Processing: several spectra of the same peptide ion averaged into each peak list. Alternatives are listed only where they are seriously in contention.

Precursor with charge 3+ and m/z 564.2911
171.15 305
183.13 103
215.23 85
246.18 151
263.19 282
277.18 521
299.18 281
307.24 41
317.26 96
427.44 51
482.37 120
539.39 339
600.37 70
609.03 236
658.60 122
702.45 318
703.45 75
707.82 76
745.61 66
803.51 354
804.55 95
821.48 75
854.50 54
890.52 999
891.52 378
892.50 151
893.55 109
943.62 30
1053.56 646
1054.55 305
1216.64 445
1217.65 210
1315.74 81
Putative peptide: IYVVYYSTYGHVAR
Probability correct: 99%
Molecular formula: C81H115N19O21
Calculated monoisotopic mass: 1689.8515 Da
Explained intensity: 75%
Cleavages seen: 10 of 13
Order not fixed by the main ion series: I1-Y2, H11-V12, A13-R14
Marked peaks: 890.52 = y8; 1053.56 = y9; 277.18 = b2; 1216.64 = y10; 891.52 = y8 iso1; 803.51 = y7; 539.39 = y5; 702.45 = y6; 1054.55 = y9 iso1; 609.03 = y10++; 1217.65 = y10 iso1; 246.18 = y2; 658.60 = y11++; 482.37 = y4; 804.55 = y7 iso1; 1315.74 = y11; 707.82 = y12++; 703.45 = y6 iso1

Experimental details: Origin (species): Zea mays. Fragmentation was carried out by HCD. Low-resolution MS/MS; allow 0.5 m/z on fragment masses.